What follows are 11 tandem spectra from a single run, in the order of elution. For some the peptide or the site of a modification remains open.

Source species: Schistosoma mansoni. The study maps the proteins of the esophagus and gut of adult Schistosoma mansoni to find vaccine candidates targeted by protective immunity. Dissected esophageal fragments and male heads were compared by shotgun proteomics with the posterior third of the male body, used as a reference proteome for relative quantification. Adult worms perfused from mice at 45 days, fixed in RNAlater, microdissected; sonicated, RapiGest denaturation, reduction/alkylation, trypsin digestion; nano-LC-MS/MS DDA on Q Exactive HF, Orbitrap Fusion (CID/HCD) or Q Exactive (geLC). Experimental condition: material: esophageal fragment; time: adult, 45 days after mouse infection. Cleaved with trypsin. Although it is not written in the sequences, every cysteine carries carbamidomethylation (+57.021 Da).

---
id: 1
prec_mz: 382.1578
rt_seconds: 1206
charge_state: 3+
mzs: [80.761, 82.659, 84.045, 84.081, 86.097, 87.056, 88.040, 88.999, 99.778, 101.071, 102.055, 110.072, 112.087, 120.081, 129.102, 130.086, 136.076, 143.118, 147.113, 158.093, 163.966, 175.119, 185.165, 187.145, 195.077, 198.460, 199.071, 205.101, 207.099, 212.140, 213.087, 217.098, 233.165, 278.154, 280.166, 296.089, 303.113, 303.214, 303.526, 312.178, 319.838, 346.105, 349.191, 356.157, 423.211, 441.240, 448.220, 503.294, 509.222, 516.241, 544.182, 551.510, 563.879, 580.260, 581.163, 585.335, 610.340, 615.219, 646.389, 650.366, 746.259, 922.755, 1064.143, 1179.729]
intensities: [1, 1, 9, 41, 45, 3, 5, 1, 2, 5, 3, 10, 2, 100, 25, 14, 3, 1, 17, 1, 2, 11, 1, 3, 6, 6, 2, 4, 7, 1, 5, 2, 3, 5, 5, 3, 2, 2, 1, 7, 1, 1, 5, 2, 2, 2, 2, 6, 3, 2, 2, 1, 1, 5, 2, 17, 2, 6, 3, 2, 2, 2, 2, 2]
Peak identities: none
Best candidate: not identified

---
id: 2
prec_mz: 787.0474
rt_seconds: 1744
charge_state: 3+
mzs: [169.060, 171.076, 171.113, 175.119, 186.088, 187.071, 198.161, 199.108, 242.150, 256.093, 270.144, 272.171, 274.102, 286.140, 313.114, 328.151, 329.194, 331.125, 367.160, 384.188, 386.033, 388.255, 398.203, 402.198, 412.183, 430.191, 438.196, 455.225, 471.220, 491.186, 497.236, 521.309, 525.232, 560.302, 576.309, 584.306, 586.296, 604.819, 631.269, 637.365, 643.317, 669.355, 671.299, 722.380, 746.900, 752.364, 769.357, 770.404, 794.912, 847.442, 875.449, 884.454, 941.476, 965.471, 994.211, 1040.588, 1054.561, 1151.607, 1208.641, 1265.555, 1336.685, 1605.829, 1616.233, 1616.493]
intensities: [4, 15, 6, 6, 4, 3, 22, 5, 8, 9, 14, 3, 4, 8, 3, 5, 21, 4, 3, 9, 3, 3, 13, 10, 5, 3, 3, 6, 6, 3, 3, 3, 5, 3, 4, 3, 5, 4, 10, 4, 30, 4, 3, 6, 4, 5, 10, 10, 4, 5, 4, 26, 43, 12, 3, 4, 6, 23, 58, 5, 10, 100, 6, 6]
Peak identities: none
Best candidate: not identified

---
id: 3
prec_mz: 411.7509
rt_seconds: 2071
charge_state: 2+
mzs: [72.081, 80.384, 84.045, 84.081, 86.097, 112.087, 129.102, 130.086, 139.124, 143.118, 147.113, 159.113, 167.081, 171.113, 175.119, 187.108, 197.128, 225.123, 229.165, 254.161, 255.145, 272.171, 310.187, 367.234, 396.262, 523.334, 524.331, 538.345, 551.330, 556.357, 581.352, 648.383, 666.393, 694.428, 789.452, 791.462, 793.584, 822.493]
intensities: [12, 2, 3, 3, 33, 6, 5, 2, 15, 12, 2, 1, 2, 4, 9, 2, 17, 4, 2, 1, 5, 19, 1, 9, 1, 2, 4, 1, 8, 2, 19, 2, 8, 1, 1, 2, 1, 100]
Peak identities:
175.119	y1+ +R
272.171	y2+ +P
225.123	b2+ +[Gln->pyro-Glu]-QL
551.330	b5+ +RLG
648.383	b6+ +P
254.161	y2-H2O+
255.145	y2-NH3+
581.352	y5-NH3+
84.045	a1+
197.128	a2+
523.334	a5+
822.493	p+
86.097	imm L/I
112.087	imm R-NH3
Best candidate: [Gln->pyro-Glu]-QLRLGPR
How sure: uncertain, 40%
Other candidates: other [uncertain, 60%]

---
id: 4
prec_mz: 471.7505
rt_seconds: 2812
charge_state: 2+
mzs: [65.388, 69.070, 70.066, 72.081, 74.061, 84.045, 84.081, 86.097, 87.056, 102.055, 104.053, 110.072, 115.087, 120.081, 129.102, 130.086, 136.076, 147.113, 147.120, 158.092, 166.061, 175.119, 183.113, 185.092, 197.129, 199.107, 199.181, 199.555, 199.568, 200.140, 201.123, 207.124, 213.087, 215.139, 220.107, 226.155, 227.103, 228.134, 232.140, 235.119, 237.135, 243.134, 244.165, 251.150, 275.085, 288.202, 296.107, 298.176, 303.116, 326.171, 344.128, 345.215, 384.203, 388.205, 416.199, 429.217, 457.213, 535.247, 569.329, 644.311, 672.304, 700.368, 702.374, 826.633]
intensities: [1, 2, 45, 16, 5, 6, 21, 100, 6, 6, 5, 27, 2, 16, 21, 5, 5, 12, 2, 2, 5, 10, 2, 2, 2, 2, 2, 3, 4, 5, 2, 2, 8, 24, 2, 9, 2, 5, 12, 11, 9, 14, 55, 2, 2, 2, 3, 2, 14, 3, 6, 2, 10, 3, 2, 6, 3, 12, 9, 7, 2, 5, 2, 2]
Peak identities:
147.113	y1+ +K
244.165	y2+ +P
569.329	y5+ +PDI
700.368	y6+ +M
243.134	b2+ +LE
129.102	y1-H2O+
130.086	y1-NH3+
226.155	y2-H2O+
215.139	a2+
185.092	int(PD-CO)
213.087	int(PD)
326.171	int(PDI)
344.128	int(MPD)
457.213	int(MPDI)
70.066	imm P
84.045	imm E-H2O
84.081	imm K-NH3
86.097	imm L/I
102.055	imm E
104.053	imm M
Best candidate: LEMPDIPK
How sure: uncertain, 55%
Other candidates: other [uncertain, 45%]

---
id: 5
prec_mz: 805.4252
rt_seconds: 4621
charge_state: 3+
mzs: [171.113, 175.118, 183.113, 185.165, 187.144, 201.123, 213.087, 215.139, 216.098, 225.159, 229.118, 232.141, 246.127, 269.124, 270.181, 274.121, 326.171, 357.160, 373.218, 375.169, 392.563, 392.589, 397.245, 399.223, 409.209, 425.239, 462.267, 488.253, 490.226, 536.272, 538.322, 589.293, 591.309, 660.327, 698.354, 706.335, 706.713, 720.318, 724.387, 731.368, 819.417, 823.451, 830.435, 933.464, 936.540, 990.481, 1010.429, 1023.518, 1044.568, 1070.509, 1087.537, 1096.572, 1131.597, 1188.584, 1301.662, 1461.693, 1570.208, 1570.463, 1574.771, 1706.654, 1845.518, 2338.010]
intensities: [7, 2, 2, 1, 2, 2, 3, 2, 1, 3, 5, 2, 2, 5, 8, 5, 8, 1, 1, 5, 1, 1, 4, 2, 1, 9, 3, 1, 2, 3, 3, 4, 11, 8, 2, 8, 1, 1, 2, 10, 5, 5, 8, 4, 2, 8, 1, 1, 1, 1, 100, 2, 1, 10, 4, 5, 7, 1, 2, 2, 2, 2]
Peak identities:
175.118	y1+ +R
462.267	y4+ +SSL
933.464	y8+
171.113	b2+ +AV
Best candidate: AVQAIKPGYRHPYEDRASSLR
How sure: outside chance, 35%
Other candidates: other [favoured, 65%]
Apparently also in the isolation window: SASDM[Oxidation]VLADDNFSTIVAAVEEGR/3 at m/z 805.04, with y2+ 232.141, y4+ 490.226, y5+ 589.293, y6+ 660.327, b7+ 720.318, y7+ 731.368, y8+ 830.435, y10+ 1044.568, y11+ 1131.597

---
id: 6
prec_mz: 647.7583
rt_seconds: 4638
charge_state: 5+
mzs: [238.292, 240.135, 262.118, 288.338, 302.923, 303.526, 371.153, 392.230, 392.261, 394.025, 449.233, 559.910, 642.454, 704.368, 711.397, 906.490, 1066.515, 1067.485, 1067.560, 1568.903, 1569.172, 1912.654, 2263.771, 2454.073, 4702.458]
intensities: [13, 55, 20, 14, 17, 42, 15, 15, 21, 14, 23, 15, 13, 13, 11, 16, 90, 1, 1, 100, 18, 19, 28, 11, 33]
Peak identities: none
Best candidate: no reliable match

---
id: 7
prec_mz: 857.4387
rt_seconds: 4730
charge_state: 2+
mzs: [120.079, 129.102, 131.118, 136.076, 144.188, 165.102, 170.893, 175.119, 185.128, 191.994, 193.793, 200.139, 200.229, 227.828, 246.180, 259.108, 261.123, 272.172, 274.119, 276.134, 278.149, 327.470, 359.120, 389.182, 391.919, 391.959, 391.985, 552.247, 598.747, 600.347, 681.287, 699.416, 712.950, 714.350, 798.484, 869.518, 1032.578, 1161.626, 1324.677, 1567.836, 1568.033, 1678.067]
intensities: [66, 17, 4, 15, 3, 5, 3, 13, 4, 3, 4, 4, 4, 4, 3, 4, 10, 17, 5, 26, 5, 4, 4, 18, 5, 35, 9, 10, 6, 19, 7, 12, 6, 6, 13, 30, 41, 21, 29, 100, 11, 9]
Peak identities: none
Best candidate: unassigned

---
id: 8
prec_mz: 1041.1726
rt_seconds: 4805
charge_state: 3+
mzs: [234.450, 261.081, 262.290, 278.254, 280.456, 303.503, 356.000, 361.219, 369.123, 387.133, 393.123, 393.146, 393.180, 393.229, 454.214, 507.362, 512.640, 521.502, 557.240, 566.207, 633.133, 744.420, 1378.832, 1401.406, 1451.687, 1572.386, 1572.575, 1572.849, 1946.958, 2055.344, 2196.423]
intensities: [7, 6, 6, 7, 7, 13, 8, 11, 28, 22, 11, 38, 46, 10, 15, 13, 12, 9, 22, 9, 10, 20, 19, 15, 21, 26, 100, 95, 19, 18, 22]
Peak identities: none
Best candidate: unidentified

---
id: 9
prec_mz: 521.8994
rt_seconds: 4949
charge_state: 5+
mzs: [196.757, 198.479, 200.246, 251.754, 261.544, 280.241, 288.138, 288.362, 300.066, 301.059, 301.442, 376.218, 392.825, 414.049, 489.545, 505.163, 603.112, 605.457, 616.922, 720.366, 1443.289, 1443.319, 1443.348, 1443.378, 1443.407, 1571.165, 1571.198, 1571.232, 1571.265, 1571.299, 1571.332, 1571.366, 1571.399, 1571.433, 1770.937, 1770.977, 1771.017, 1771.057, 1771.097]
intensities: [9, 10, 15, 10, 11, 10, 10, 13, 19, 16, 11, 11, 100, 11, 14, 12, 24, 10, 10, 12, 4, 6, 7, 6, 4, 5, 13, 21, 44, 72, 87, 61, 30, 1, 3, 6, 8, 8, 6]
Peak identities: none
Best candidate: unassigned

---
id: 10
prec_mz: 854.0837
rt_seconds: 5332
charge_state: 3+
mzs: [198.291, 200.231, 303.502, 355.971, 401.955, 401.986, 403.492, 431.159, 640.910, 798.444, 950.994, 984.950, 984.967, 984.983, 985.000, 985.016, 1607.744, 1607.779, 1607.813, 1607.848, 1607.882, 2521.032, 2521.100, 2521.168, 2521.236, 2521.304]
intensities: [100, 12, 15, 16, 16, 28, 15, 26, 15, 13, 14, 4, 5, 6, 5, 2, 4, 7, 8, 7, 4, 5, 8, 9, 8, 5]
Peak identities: none
Best candidate: no reliable match

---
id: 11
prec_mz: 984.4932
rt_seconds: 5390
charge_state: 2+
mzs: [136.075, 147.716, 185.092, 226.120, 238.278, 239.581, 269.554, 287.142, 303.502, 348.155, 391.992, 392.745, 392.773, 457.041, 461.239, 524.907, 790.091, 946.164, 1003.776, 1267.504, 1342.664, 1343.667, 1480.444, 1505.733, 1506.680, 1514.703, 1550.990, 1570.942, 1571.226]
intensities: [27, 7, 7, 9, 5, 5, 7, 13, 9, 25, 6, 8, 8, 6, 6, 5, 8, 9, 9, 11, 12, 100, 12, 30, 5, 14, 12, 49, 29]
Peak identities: none
Best candidate: no peptide assigned